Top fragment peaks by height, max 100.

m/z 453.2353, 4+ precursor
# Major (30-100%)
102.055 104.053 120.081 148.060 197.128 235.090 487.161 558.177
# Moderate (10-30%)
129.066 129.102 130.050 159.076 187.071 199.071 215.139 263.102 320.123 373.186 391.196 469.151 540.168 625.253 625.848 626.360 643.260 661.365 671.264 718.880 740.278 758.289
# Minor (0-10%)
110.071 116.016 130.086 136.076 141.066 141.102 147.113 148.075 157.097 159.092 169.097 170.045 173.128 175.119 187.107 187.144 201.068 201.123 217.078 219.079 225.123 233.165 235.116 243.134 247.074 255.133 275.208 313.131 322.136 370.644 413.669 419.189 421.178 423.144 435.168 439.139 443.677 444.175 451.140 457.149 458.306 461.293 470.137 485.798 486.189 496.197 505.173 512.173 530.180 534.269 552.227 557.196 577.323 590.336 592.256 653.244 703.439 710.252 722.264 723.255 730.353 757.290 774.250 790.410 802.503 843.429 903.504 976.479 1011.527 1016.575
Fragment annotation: y1 +K = 147.11; y2 +K = 275.21; y4 +EW = 590.34; y5 +A = 661.37; y6 +E = 790.41; y8 +LL = 1016.58; y9²⁺ +H = 577.32; y10²⁺ +P = 625.85; y12²⁺ +DA = 718.88; b2 +EI = 243.13; y1-H2O = 129.10; y1-NH3 = 130.09; b2-H2O = 225.12; a1 = 102.06; a2 = 215.14; imm. M = 104.05; imm. H = 110.07; imm. W = 159.09
Call: EIMDAPHLLEAEWKK
Confidence: high
Other candidates: none found
Modified residues: none | Chemical formula: C82H128N20O24S | Calculated monoisotopic mass: 1808.9131 Da | Error: -0.6 ppm | Intensity explained: 22% | Bonds covered: 10 of 14 | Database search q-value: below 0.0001 | Observed mass: 1808.912 Da | Order not fixed by the main ion series: E1-I2, D4-A5, E12-W13
Likely interfering peptide: TIRPM[Oxidation]DLPAVIESVKK, charge 4, m/z 454.01; its peaks: y6 = 703.44; b6 = 730.35; y7 = 802.50; b9 = 1011.53

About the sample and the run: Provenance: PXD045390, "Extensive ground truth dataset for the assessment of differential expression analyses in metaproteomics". Digested with trypsin. Fragmentation: HCD; instrument: Orbitrap Exploris 480.